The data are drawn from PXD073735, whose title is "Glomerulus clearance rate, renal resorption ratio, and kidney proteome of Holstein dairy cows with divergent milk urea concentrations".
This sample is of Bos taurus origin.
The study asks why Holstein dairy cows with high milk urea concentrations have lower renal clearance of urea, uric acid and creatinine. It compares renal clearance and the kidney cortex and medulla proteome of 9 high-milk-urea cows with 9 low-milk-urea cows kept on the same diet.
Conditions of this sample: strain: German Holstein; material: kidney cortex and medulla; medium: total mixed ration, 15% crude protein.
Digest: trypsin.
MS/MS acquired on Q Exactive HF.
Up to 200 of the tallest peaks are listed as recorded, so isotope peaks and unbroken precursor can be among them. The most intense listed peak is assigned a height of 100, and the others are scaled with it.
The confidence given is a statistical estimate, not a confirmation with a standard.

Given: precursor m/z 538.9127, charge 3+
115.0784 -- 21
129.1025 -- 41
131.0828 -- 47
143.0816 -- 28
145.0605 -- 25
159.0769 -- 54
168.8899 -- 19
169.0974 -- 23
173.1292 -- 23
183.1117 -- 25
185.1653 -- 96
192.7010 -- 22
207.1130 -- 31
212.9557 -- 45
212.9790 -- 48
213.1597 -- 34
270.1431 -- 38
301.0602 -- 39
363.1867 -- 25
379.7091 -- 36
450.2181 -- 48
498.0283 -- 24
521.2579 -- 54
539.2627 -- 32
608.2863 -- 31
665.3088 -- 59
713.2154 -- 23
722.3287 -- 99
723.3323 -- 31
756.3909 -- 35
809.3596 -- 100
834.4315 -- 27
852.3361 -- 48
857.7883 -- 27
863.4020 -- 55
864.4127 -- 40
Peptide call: GTSFEAAAASGGSASSEK
Match probability: 90%
Molecular formula: C65H103N19O29 | Error: -0.4 ppm | Explained intensity: 41% | Bonds covered: 8 of 17 | Organism: Bos taurus | Precursor neutral mass: 1613.716 Da
Peak labels:
129.10: y1-H2O
131.08: a2
159.08: b2
363.19: y3
450.22: y4
521.26: y5
608.29: y6
665.31: y7
722.33: y8
723.33: y8 13C
809.36: y9